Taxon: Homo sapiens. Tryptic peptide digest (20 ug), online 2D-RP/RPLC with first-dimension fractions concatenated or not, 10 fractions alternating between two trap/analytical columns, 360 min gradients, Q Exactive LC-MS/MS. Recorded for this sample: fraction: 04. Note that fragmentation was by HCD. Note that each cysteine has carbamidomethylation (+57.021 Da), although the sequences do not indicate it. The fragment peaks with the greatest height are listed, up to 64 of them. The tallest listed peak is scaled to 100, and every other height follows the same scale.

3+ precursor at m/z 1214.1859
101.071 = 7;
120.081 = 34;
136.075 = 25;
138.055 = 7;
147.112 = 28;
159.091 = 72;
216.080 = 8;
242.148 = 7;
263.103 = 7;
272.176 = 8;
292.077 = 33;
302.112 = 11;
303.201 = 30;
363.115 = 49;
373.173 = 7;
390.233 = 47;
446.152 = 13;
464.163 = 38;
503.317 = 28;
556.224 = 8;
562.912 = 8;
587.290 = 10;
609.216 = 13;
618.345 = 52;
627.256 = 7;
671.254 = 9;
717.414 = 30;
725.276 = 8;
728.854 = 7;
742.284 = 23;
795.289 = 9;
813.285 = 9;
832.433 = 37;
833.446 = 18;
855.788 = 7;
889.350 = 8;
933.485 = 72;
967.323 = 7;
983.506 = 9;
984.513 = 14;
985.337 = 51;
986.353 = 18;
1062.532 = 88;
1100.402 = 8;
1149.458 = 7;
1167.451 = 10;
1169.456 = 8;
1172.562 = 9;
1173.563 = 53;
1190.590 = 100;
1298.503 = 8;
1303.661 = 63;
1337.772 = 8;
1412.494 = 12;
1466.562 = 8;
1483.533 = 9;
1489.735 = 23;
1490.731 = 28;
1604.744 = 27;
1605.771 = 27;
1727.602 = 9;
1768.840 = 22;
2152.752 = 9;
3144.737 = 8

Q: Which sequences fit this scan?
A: CMATYGEGDPTDNAQDFYDWLQETDVDLSGVK
Probability correct: 99%

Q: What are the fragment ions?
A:
mz,ion
101.071,Q immonium
120.081,F immonium
136.075,Y immonium
147.112,y1
159.091,W immonium
242.148,int. LQ
263.103,int. DF
292.077,b2
302.112,int. DW
303.201,y3
363.115,b3
373.173,int. DLSG
390.233,y4
446.152,b4-H2O
464.163,b4
503.317,y5
587.290,y11-NH3++
609.216,b5-H2O
618.345,y6
717.414,y7
795.289,b7-H2O
813.285,b7
832.433,y8
933.485,y9
967.323,b9-H2O
985.337,b9
1062.532,y10
1172.562,y11-H2O
1173.563,y11-NH3
1190.590,y11
1303.661,y12
1412.494,b13
1483.533,b14
1489.735,y13
1490.731,y13 isotope

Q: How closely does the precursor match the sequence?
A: m/z calculated: 1214.1837. Resulting error: +1.8 ppm.

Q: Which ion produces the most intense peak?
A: For m/z 1190.590, the assignment is y11: the last 11 residues (QETDVDLSGVK), charge 1+.

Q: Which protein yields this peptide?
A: NADPH--cytochrome P450 reductase (POR, P16435), residues 136 to 167.

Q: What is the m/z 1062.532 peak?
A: Peak m/z 1062.532 -> y10: the last 10 residues (ETDVDLSGVK), charge 1+.